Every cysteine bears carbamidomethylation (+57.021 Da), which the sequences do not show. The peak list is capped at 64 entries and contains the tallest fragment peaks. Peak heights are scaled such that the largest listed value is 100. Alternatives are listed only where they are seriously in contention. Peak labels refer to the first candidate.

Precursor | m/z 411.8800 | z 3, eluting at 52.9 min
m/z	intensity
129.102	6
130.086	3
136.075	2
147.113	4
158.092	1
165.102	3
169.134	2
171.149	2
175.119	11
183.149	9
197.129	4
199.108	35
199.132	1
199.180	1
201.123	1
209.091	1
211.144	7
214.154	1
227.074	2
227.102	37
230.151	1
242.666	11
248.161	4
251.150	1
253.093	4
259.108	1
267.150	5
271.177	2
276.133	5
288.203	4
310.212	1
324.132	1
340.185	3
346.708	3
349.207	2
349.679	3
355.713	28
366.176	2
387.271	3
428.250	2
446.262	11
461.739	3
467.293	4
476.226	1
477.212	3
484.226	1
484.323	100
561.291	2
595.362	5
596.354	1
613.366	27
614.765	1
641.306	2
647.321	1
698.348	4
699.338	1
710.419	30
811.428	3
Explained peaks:
129.102 → y1-H2O
130.086 → y1-NH3
147.113 → y1
230.151 → y2-H2O
248.161 → y2
267.150 → a2
349.207 → y3
349.679 → y6^2
428.250 → y4-H2O
446.262 → y4
461.739 → y8-NH3^2
561.291 → y5
698.348 → y6
811.428 → y7
First choice: FFQIHDPTTK [90%]
Modified residues: none
Formula: C58H84N14O16
Precursor error: -0.6 ppm
Bond coverage: 7 of 9
Protein: Peptide methionine sulfoxide reductase MsrA (msrA, Q1LEK7)
Location: 73-82
Order not fixed by the main ion series: F1-Q3

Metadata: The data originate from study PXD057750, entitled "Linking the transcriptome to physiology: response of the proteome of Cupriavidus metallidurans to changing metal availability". Derived from Cupriavidus metallidurans CH34. Cleaved with trypsin. Fragmentation: HCD; instrument: Orbitrap Exploris 480.